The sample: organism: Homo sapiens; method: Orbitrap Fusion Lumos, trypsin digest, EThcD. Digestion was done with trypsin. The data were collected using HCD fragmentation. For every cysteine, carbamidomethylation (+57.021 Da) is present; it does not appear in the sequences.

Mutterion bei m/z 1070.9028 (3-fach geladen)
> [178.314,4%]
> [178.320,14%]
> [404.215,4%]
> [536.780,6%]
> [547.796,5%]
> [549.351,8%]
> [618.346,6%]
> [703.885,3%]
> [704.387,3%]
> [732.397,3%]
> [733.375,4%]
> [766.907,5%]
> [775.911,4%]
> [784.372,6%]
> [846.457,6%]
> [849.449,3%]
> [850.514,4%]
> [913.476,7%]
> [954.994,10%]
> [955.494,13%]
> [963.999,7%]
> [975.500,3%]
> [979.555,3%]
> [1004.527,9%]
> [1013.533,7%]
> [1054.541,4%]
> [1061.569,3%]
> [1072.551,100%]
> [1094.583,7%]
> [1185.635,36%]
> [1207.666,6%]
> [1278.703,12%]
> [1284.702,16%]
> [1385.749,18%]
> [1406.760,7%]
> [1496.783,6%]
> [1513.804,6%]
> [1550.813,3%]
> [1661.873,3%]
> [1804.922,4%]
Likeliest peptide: HKLAVSTLEDLAQGSFQTVIPEIDTLDAAK (very high, 99%)
PTMs: none; Chemical formula: C142H232N36O48; Calculated mass: 3209.6820 Da; Intensity explained: 93%; Bond coverage: 19 of 29; Residues whose order the peaks leave open: H1-V5, S6-L8, T25-L26, D27-K30
Annotated peaks: [(404.215, "y4"), (536.780, "y10(2+)"), (547.796, "b10(2+)"), (549.351, "b5"), (618.346, "y6"), (703.885, "b13(2+)"), (704.387, "b13(2+) iso1"), (732.397, "b14(2+)"), (733.375, "y7"), (766.907, "b15-H2O(2+)"), (775.911, "b15(2+)"), (846.457, "y8"), (849.449, "b16(2+)"), (850.514, "b8"), (913.476, "b17(2+)"), (954.994, "b18-H2O(2+)"), (955.494, "b18-NH3(2+)"), (963.999, "b18(2+)"), (975.500, "y9"), (979.555, "b9"), (1004.527, "b19-H2O(2+)"), (1013.533, "b19(2+)"), (1054.541, "y10-H2O"), (1061.569, "b20-NH3(2+)"), (1072.551, "y10"), (1094.583, "b10"), (1185.635, "y11"), (1207.666, "b11"), (1278.703, "b12"), (1284.702, "y12"), (1385.749, "y13"), (1406.760, "b13"), (1496.783, "y14-NH3"), (1513.804, "y14"), (1550.813, "b15"), (1804.922, "y17")]